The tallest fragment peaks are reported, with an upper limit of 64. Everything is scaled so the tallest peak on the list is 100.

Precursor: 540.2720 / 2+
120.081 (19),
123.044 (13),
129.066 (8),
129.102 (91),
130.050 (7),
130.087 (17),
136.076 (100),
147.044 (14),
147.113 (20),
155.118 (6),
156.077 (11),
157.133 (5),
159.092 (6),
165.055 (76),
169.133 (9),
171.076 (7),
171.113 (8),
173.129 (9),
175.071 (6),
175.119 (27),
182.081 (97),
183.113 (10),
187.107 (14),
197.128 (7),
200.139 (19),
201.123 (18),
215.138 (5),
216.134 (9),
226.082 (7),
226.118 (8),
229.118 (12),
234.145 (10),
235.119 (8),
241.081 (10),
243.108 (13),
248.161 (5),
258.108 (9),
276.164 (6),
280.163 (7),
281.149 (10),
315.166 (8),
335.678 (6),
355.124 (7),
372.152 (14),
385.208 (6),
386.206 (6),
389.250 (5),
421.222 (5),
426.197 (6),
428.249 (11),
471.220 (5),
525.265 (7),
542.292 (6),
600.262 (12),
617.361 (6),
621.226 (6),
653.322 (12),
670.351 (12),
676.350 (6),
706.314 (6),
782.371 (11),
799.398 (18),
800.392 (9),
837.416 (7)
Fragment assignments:
| m/z | ion |
|---|---|
| 182.081 | y1+ |
| 281.149 | y2+ |
| 200.139 | b2+ |
| 315.166 | b3+ |
| 428.249 | b4+ |
| 542.292 | b5+ |
| 670.351 | b6+ |
| 335.678 | b6++ |
| 799.398 | b7+ |
| 183.113 | b2-NH3+ |
| 525.265 | b5-NH3+ |
| 653.322 | b6-NH3+ |
| 782.371 | b7-NH3+ |
| 372.152 | int. NQE |
| 471.220 | int. DINQ |
| 136.076 | immonium Y |
Putative peptide: AKDINQEVY
ID confidence: 99%
Next best: none found
Modifications: none | Chemical formula: C47H74N12O17 | Calculated mass: 1078.5295 Da | Error: -0.0 ppm | Intensity explained: 37% | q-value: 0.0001 | Source protein: Aconitate hydratase, mitochondrial (Aco2, Q99KI0) | Precursor neutral mass: 1078.529 Da | Specificity: one end was not made by the enzyme | Residues whose order the peaks leave open: A1-K2

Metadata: Sample: Mus musculus. Cleaved with trypsin. Fragmentation was carried out by HCD, with Q Exactive HF as the instrument.